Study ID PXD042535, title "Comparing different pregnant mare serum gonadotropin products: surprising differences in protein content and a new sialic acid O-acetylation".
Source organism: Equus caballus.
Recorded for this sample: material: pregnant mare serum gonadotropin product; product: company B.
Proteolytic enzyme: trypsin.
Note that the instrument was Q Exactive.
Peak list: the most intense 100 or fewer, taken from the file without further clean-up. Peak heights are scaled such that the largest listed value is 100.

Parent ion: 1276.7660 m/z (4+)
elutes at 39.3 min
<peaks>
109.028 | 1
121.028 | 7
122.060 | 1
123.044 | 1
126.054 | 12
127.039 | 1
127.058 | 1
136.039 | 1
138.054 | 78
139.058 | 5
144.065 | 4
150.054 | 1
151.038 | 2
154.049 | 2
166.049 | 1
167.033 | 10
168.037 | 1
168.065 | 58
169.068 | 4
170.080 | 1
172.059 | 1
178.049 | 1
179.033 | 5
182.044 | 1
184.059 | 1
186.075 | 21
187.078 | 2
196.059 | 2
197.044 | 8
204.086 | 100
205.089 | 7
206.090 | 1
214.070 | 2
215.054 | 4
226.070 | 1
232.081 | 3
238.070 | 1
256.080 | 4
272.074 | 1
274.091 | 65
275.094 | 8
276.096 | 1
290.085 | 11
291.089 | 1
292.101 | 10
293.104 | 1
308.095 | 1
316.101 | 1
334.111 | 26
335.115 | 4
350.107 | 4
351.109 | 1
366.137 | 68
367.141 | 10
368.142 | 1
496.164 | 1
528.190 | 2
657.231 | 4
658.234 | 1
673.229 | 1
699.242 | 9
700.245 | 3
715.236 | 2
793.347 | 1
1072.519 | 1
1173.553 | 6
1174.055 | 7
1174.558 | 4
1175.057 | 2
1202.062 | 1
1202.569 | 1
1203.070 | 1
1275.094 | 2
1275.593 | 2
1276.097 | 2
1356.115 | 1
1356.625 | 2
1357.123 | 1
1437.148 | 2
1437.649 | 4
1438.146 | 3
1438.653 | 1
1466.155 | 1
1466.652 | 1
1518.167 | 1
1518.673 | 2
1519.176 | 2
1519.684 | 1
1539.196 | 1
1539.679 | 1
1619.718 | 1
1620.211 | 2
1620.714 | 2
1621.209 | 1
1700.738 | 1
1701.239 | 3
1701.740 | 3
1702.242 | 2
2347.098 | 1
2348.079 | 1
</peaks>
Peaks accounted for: none
Call: no peptide assigned
Observed mass: 5103.035 Da